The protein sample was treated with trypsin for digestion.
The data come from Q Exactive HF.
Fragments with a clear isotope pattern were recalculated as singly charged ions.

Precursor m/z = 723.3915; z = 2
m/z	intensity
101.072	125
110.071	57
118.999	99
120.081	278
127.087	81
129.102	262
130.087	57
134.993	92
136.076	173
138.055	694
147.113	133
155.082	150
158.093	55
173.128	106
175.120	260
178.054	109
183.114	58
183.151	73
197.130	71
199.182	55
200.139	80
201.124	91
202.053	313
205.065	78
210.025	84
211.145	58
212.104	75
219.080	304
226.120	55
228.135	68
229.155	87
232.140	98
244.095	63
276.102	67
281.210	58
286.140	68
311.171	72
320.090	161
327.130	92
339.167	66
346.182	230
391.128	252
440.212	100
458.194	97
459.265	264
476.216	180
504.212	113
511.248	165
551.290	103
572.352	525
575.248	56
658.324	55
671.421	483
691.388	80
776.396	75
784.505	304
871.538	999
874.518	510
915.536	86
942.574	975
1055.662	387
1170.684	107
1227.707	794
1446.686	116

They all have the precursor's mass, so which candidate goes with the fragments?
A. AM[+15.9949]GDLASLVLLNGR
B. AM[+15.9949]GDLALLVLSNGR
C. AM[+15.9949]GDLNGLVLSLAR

AM[+15.9949]GDLASLVLLNGR, choice A. Matched b and y ion counts: 17 for A, 13 for B and 9 for C.

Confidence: confident, 99%
Ion assignments: b2-CH4SO (155.082); y1-NH3 (158.093); int(SL-CO) (173.128); y1 (175.120); int(SL-H2O) (183.114); int(LN-CO) (200.139); int(SL) (201.124); int(M[+15.9949]G) (205.065); b3-CH4SO (212.104); b2 (219.080); int(LN) (228.135); y2 (232.140); b3 (276.102); int(GDL) (286.140); int(M[+15.9949]GD) (320.090); b4-CH4SO (327.130); y3 (346.182); b4 (391.128); b5-CH4SO (440.212); y4 (459.265); a5 (476.216); b5 (504.212); b6-CH4SO (511.248); y5 (572.352); b6 (575.248); y6 (671.421); y7 (784.505); y8 (871.538); y9 (942.574); y10 (1055.662); y11 (1170.684); y12 (1227.707)